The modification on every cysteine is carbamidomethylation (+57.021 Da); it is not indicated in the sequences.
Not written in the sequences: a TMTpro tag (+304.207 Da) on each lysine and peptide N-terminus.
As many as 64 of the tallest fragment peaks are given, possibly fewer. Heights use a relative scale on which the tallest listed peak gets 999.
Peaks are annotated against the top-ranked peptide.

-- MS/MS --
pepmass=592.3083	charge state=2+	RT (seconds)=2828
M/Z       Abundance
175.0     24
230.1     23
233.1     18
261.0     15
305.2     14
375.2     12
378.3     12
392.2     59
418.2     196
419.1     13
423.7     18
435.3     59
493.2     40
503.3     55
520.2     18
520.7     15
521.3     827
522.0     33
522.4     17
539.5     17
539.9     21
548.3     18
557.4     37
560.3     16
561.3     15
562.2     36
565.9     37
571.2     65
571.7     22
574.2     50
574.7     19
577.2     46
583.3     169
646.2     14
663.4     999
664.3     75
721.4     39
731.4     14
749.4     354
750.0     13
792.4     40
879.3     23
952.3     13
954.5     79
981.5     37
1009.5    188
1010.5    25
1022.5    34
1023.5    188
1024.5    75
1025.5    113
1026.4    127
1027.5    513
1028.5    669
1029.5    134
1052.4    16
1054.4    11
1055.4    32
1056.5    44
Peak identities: 175.0 (y1) | 392.2 (b1) | 418.2 (y3-NH3) | 419.1 (y3-NH3 iso1) | 435.3 (y3) | 493.2 (a2) | 503.3 (b2-H2O) | 521.3 (b2) | 583.3 (precursor-H2O++) | 663.4 (y5) | 664.3 (y5 iso1) | 721.4 (a4) | 749.4 (b4) | 792.4 (y6) | 981.5 (a6) | 1009.5 (b6) | 1010.5 (b6 iso1)
Peptide: SEPMPYR
Estimated confidence: 0.99
Calculated monoisotopic mass: 1182.6028 Da; Matched intensity: 54%; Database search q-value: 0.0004; Protein match: cAMP-binding proteins-catabolite gene activator and regulatory subunit of cAMP-dependent protein kinase (KY5_2744, A0A291Q809); Location: 159-165; Protein's organism: Streptomyces formicae; Order not shown by the fragments: P3-M4, P5-Y6

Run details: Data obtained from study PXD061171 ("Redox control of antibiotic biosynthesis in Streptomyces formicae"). The sample was obtained from Streptomyces formicae. The peptides come from proteins digested with trypsin. Instrument used: Orbitrap Eclipse. Fragmentation used: CID. Fragment tolerance: 0.5 m/z.